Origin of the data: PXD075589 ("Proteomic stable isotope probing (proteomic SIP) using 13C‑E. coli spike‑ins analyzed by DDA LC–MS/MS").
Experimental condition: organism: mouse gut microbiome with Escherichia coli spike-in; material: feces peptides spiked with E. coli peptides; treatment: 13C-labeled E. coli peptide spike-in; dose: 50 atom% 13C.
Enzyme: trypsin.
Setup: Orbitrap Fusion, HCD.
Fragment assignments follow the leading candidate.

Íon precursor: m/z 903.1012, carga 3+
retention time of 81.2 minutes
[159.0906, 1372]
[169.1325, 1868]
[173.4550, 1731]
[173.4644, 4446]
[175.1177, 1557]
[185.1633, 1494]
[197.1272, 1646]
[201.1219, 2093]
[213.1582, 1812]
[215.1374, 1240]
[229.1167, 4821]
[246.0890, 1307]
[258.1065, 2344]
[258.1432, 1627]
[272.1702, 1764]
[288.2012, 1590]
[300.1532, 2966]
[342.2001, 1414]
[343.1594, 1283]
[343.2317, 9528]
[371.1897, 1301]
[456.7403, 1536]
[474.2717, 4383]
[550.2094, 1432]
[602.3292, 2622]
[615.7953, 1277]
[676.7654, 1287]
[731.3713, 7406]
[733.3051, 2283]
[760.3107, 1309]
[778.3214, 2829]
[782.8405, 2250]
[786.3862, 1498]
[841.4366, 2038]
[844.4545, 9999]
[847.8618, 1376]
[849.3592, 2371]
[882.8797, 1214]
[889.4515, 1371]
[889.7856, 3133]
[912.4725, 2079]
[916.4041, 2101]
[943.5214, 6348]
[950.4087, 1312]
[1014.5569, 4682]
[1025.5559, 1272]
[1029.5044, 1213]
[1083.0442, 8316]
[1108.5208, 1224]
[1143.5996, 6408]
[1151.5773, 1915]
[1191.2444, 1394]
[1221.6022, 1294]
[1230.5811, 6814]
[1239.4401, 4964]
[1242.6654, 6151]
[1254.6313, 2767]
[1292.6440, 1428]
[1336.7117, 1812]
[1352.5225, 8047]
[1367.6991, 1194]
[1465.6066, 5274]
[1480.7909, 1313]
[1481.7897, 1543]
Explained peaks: int(PV-CO) 169.13; int(IV-CO) 185.16; int(PV) 197.13; int(DL-CO) 201.12; int(IV) 213.16; int(DL) 229.12; b3 258.11; int(DLA) 300.15; int(DLI) 342.20; y3 343.23; int(LEQ) 371.19; y4 474.27; b5 550.21; y5 602.33; y6 731.37; b7-H2O 760.31; b7 778.32; y7 844.45; b8 849.36; y8 943.52; y9 1014.56; y10 1143.60; b11 1239.44; y11 1242.67; b12 1352.52; b13 1465.61
Best candidate: AGEYEDLADC(cam)DLIVEAVLEQMPVK
Est. probability: 99%
Chemical formula: C117H187N27O42S2
Calculated mass: 2706.2768 Da
Error: +1.8 ppm
Matched intensity: 58%
Observed mass: 2706.282 Da
Residues whose order the peaks leave open: A1-E3, Y4-E5, D6-L7, D9-D11, P22-K24